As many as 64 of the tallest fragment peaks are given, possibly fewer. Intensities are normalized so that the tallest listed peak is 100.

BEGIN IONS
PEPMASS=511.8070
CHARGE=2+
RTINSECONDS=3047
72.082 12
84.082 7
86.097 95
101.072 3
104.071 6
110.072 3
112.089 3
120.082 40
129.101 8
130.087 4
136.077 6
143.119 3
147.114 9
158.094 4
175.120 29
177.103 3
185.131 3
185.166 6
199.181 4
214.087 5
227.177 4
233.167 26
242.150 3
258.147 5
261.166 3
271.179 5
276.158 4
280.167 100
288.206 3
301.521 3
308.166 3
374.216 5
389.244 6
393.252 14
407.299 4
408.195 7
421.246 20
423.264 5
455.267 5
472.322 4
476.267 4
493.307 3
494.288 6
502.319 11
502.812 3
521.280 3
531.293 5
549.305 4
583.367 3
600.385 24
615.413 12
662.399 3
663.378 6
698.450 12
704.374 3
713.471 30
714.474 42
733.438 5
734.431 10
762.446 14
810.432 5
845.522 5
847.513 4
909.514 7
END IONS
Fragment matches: 147.114 -> y1 +K, 276.158 -> y2 +E, 389.244 -> y3 +L, 502.319 -> y4 +L, 615.413 -> y5 +L, 762.446 -> y6 +M[Oxidation], 909.514 -> y7 +F, 455.267 -> y7 2+, 408.195 -> b3 +LFM[Oxidation], 521.280 -> b4 +L, 129.101 -> y1-H2O, 130.087 -> y1-NH3, 258.147 -> y2-H2O, 698.450 -> y6-CH4SO, 845.522 -> y7-CH4SO, 423.264 -> y7-CH4SO 2+, 233.167 -> a2, 84.082 -> imm(K-NH3), 86.097 -> imm(L/I), 120.082 -> imm(F)
Assignment: LFM[Oxidation]LLLEK
P(correct): 0.99
PTMs: oxidation on M3 | Theoretical neutral mass: 1021.5882 Da | Precursor error: +11.0 ppm | Bonds covered: 7 of 7 | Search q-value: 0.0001 | Protein's organism: Homo sapiens

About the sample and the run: The sample originates from Homo sapiens. Peptides were produced with trypsin as the protease. Acquired on Q Exactive HF with HCD.